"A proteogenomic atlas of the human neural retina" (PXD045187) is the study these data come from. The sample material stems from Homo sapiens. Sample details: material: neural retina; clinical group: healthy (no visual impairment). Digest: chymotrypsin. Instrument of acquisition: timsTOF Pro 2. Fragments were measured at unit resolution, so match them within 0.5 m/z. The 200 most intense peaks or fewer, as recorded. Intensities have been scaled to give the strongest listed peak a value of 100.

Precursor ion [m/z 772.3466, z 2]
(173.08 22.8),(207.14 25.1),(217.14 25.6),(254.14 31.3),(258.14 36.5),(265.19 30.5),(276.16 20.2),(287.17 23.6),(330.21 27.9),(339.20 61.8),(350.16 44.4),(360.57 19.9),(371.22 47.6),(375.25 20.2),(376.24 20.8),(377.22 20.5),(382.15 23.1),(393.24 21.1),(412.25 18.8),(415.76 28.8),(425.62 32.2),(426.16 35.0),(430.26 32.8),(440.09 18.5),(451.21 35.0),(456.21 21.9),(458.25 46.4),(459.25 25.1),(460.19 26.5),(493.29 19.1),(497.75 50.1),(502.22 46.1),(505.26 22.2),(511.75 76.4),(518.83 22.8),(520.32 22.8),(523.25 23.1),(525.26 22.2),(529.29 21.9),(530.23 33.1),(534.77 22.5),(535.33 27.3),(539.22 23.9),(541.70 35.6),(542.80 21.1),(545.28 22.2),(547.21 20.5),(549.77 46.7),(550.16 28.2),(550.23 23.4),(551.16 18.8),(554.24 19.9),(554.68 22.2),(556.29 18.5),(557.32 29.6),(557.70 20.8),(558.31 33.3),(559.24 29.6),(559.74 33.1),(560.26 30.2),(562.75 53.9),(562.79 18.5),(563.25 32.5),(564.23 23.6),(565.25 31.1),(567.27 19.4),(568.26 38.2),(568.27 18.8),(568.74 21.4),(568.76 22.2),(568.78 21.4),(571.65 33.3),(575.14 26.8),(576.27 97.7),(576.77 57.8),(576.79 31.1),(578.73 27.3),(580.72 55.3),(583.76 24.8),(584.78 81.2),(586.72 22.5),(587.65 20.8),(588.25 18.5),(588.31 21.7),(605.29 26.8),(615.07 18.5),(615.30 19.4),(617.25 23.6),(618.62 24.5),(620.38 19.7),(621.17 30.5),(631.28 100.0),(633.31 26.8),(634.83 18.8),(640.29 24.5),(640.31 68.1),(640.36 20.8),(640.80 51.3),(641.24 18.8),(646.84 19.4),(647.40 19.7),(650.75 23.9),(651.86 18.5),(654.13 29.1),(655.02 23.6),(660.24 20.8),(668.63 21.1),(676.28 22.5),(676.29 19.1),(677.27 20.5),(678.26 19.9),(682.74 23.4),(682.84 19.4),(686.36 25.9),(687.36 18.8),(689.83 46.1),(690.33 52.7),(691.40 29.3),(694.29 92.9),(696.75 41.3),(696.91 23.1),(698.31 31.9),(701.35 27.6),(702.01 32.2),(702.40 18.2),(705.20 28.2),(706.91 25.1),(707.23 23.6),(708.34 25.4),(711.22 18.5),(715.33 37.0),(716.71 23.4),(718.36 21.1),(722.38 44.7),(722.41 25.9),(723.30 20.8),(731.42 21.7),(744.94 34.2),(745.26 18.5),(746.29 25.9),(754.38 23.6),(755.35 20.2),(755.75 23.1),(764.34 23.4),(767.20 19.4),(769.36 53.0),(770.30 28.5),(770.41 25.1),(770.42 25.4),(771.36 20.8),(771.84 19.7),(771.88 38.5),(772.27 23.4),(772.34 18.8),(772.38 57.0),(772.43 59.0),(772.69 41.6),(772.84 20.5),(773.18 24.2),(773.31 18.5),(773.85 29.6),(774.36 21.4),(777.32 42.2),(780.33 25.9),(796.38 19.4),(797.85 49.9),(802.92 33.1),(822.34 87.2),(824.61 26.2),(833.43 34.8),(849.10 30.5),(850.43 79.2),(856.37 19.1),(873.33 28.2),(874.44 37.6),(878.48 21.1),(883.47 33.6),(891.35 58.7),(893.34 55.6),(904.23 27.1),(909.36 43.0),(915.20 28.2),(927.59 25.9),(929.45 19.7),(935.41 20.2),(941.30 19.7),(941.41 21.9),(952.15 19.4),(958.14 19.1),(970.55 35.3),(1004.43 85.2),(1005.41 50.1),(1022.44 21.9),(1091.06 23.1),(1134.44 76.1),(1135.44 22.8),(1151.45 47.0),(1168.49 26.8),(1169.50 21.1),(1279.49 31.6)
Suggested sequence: SFDTNEQSLEQVF
Posterior probability: 0.99
Modified residues: none | Formula: C67H98N16O26 | Theoretical neutral mass: 1542.6838 Da | Mass error: -3.3 ppm | Bond coverage: 9 of 12 | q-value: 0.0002 | Order taken from the database: S1-D3, V12-F13
Peak labels:
y2: 265.19
y3: 393.24
y6: 722.38
y7: 850.43
b3: 350.16
b4: 451.21
b5: 565.25
b6: 694.29
b7: 822.34
b8: 909.36
b9: 1022.44
b10: 1151.45
b11: 1279.49
y3-H2O: 375.25
b2-H2O: 217.14
b5-H2O: 547.21
b6-H2O: 676.28
a2: 207.14